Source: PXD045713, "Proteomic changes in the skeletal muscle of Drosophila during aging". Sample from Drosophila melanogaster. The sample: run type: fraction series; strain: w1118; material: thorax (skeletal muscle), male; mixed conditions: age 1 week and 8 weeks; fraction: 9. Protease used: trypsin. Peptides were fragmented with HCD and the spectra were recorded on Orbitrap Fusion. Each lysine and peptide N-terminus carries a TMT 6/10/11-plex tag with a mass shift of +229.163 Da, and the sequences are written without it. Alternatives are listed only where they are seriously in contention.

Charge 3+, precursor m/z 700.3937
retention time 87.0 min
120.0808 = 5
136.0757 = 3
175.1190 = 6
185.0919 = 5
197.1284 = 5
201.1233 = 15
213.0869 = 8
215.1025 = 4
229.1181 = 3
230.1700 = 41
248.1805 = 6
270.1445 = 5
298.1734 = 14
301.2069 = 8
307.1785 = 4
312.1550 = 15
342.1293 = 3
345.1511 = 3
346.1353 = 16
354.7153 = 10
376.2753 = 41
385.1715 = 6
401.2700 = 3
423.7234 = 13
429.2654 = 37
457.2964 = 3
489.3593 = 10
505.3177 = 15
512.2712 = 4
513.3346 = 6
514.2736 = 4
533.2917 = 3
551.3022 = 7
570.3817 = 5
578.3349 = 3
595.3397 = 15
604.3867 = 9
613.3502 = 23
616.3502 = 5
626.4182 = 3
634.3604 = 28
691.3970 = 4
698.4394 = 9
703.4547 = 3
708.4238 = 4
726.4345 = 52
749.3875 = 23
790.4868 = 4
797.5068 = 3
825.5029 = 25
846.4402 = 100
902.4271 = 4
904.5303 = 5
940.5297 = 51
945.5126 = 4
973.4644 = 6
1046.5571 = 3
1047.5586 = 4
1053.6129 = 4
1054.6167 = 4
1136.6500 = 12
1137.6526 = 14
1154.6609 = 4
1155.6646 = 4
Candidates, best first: {"AQPSLVDITVPDEEK": 0.99}
Modified residues: only the fixed ones | Intensity explained: 81% | Source protein: protein-serine/threonine phosphatase (PpD3, Q9VH81) | Protein's organism: Drosophila melanogaster | Precursor neutral mass: 2098.159 Da
Fragment annotation:
120.0808 = 5 = ?
136.0757 = 3 = ?
175.1190 = 6 = ?
185.0919 = 5 = internal-PS
197.1284 = 5 = internal-VP
201.1233 = 15 = internal-SL
213.0869 = 8 = internal-PD
215.1025 = 4 = internal-VD
229.1181 = 3 = internal-DI
230.1700 = 41 = whole tag
248.1805 = 6 = ?
270.1445 = 5 = ?
298.1734 = 14 = internal-PSL
301.2069 = 8 = b1
307.1785 = 4 = ?
312.1550 = 15 = internal-VPD
342.1293 = 3 = internal-PDE
345.1511 = 3 = ?
346.1353 = 16 = ?
354.7153 = 10 = ?
376.2753 = 41 = y1
385.1715 = 6 = ?
401.2700 = 3 = a2
423.7234 = 13 = y5(2+)
429.2654 = 37 = b2
457.2964 = 3 = ?
489.3593 = 10 = ?
505.3177 = 15 = y2
512.2712 = 4 = internal-PSLVD
513.3346 = 6 = ?
514.2736 = 4 = ?
533.2917 = 3 = ?
551.3022 = 7 = ?
570.3817 = 5 = ?
578.3349 = 3 = ?
595.3397 = 15 = b4-H2O
604.3867 = 9 = ?
613.3502 = 23 = b4
616.3502 = 5 = y3-H2O
626.4182 = 3 = ?
634.3604 = 28 = y3
691.3970 = 4 = ?
698.4394 = 9 = a5
703.4547 = 3 = ?
708.4238 = 4 = b5-H2O
726.4345 = 52 = b5
749.3875 = 23 = y4
790.4868 = 4 = ?
797.5068 = 3 = a6
825.5029 = 25 = b6
846.4402 = 100 = y5
902.4271 = 4 = ?
904.5303 = 5 = ?
940.5297 = 51 = b7
945.5126 = 4 = y6
973.4644 = 6 = ?
1046.5571 = 3 = y7
1047.5586 = 4 = y7 iso1
1053.6129 = 4 = b8
1054.6167 = 4 = b8 iso1
1136.6500 = 12 = b9-H2O
1137.6526 = 14 = b9-H2O iso1
1154.6609 = 4 = b9
1155.6646 = 4 = b9 iso1